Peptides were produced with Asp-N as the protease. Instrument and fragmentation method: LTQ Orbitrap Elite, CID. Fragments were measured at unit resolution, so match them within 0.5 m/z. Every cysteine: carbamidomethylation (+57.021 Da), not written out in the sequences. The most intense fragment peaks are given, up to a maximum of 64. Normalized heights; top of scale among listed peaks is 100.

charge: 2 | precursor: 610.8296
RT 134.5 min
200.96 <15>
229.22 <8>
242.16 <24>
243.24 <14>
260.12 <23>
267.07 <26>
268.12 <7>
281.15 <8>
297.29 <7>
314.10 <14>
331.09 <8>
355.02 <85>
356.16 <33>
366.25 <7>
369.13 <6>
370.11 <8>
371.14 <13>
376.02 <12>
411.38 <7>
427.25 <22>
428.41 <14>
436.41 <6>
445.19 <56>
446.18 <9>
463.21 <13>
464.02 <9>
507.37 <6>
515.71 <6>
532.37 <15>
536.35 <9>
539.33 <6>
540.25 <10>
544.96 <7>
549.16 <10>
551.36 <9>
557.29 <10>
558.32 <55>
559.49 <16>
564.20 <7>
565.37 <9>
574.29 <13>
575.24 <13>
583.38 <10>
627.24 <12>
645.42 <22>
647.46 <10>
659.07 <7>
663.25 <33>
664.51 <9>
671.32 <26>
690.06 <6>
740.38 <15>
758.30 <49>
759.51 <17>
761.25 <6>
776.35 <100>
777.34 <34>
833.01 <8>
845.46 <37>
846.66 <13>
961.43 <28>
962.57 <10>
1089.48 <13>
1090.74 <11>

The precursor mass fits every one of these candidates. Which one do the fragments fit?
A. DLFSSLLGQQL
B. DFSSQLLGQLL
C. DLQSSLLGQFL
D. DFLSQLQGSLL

Result: A, DLFSSLLGQQL. Matched b and y ions by option: 14 for A, 2 for B, 5 for C and 5 for D.

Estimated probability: 99%
Annotation: 229.22 [b2]; 242.16 [y2-H2O]; 260.12 [y2]; 370.11 [y3-H2O]; 371.14 [y3-NH3]; 376.02 [b3]; 427.25 [y4-H2O]; 445.19 [y4]; 446.18 [y4 isotope]; 463.21 [b4]; 558.32 [y5]; 559.49 [y5 isotope]; 663.25 [b6]; 671.32 [y6]; 740.38 [y7-H2O]; 758.30 [y7]; 776.35 [b7]; 777.34 [b7 isotope]; 845.46 [y8]; 961.43 [b9]; 962.57 [b9 isotope]; 1089.48 [b10]